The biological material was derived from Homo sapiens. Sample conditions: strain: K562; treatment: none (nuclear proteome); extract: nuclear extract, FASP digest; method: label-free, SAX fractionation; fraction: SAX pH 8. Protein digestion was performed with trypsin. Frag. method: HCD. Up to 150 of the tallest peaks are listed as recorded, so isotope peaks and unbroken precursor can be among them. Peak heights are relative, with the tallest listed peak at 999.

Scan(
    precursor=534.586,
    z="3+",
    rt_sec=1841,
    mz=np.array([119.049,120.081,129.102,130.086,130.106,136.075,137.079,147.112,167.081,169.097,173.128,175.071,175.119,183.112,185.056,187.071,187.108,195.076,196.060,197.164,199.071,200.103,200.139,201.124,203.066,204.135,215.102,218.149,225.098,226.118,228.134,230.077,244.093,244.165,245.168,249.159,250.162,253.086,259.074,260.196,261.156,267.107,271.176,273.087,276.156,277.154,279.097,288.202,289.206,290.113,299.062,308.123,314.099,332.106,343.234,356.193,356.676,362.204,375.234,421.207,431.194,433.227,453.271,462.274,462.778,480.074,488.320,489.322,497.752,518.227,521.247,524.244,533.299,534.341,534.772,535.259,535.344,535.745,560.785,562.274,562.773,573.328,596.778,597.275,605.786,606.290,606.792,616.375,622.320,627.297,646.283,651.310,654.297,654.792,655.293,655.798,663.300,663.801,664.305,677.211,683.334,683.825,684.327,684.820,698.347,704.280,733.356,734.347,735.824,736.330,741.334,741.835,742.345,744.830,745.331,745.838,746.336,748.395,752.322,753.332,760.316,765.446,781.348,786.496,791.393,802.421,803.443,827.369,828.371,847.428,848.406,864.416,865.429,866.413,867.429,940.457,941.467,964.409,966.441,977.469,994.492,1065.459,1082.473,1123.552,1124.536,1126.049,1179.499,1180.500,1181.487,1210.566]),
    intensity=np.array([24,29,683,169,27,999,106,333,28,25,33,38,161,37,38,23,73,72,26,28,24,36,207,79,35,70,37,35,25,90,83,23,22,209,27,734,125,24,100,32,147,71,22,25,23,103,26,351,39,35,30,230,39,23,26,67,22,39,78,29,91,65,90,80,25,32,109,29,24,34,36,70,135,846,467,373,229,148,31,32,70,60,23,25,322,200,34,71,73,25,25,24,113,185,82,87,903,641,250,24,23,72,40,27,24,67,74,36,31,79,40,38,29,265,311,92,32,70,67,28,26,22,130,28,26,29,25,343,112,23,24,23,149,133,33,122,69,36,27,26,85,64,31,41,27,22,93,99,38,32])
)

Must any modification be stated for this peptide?
Yes, it has deamidation on N3.

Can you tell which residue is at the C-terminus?
Lysine [K].

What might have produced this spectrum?
LYN(deam)SEESRPYTNK
Confidence: confident
Lower-ranked matches: none found

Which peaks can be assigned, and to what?
129.102 y(1)-H2O, 130.086 y(1)-NH3, 130.106 y(1)-H2O M+1, 136.075 Y immonium, 137.079 Y immonium M+1, 147.112 y(1), 175.071 int N(deam)S-CO, 185.056 int N(deam)S-H2O, 203.066 int N(deam)S, 249.159 a(2), 250.162 a(2) M+1, 261.156 y(2), 277.154 b(2), 279.097 int YN(deam), 314.099 int N(deam)SE-H2O, 332.106 int N(deam)SE, 362.204 y(3), 433.227 y(7)(2+), 497.752 y(8)(2+), 562.274 y(9)(2+), 596.778 y(10)-H2O(2+), 597.275 y(10)-NH3(2+), 605.786 y(10)(2+), 606.290 y(10)(2+) M+1, 606.792 y(10)(2+) M+2, 622.320 y(5), 654.297 y(11)-H2O(2+), 654.792 y(11)-NH3(2+), 655.293 y(11)-NH3(2+) M+1, 655.798 y(11)-NH3(2+) M+2, 663.300 y(11)(2+), 663.801 y(11)(2+) M+1, 664.305 y(11)(2+) M+2, 735.824 y(12)-H2O(2+), 744.830 y(12)(2+), 745.331 y(12)(2+) M+1, 745.838 y(12)(2+) M+2, 746.336 y(12)(2+) M+3, 847.428 y(7)-H2O, 977.469 y(8)-NH3, 994.492 y(8), 1210.566 y(10)

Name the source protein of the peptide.
Cyclin-dependent kinase 12 (CDK12, Q9NYV4), residues 883 to 895.

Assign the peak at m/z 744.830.
The peak at m/z 744.830 comes from y(12)(2+), that is, the last 12 residues (YNSEESRPYTNK), charge 2+.